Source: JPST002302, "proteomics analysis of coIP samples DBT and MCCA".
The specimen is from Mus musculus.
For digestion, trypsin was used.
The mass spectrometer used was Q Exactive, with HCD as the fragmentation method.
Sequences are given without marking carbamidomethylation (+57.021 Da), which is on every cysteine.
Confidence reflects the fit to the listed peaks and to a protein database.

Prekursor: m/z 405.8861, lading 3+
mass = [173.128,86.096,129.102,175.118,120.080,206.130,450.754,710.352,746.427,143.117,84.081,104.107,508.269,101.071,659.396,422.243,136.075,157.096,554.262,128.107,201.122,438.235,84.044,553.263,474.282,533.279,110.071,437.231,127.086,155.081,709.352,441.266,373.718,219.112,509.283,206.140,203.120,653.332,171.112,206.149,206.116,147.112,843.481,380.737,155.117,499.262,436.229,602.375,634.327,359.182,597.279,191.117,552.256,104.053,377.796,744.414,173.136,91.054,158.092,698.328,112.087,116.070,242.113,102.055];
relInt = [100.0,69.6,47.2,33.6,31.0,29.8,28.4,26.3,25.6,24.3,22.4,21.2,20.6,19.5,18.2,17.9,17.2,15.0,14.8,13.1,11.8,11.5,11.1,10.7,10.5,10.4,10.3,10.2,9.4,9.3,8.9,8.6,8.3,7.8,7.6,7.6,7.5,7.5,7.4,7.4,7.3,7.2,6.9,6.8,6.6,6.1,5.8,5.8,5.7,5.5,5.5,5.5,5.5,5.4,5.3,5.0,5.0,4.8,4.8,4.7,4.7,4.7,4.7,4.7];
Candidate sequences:
1) TVDGPSGKLWR, 0.99
Formula: C54H86N16O16 | Intensity explained: 46% | Cleavages seen: 8 of 10 | Stretches of unproven order: T1-V2, L9-W10
Peak labels:
173.128	a2
86.096	imm L/I
175.118	y1
450.754	y8²⁺
746.427	y6
84.081	imm K-NH3
508.269	y9²⁺
659.396	y5
422.243	y7²⁺
201.122	b2
474.282	y3
127.086	int(GP-CO)
155.081	int(GP)
373.718	y6²⁺
843.481	y7
499.262	y9-H2O²⁺
602.375	y4
158.092	y1-NH3
112.087	imm R-NH3
242.113	int(GPS)